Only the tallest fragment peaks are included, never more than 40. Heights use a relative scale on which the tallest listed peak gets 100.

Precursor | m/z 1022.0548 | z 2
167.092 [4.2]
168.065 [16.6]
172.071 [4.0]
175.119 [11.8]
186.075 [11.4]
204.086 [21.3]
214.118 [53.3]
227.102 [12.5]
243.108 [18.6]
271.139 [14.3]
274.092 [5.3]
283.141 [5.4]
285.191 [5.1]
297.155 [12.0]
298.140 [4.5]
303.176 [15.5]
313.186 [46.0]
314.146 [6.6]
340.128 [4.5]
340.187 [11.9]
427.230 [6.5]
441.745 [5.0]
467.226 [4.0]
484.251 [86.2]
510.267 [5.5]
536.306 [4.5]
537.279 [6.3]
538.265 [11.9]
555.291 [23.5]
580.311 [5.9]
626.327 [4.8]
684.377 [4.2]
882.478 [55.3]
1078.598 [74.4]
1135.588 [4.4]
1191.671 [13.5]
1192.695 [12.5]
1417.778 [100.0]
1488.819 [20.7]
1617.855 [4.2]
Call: (carb)-GIVNGAAPELPVPTGGPAVGAR (high, 99%)
Modified residues: carbamylation on the N-terminus
Chemical formula: C89H147N27O28
Precursor mass error: +2.0 ppm
Matched intensity: 86%
Protein match: V-type proton ATPase subunit B, brain isoform (ATP6V1B2, P21281)
Residues: 8-29
Protein's organism: Homo sapiens
Marked peaks: 172.071 is int NG, 175.119 is y1, 214.118 is b2, 227.102 is int PE, 243.108 is int NGA, 271.139 is int VNG, 283.141 is int GGPA, 285.191 is a3, 297.155 is int GAAP, 298.140 is int APE, 303.176 is y3, 313.186 is b3, 314.146 is int NGAA, 340.187 is int PEL, 427.230 is b4, 467.226 is b5-NH3, 484.251 is b5, 536.306 is int PELPV, 537.279 is b6-H2O, 538.265 is b6-NH3, 555.291 is b6, 626.327 is b7, 684.377 is y8, 882.478 is y10, 1078.598 is y12, 1191.671 is y13, 1417.778 is y15, 1488.819 is y16

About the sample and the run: The material is from Homo sapiens. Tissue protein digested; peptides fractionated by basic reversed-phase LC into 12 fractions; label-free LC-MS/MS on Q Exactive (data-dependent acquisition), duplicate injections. Conditions of this sample: material: lung tissue; clinical group: lung squamous cell carcinoma tumor; method: label-free LC-MS/MS, Q Exactive, basic reversed-phase fractionation; fraction: bRPLC fraction 11. Digestion of the proteins employed trypsin. Fragmentation mode: HCD.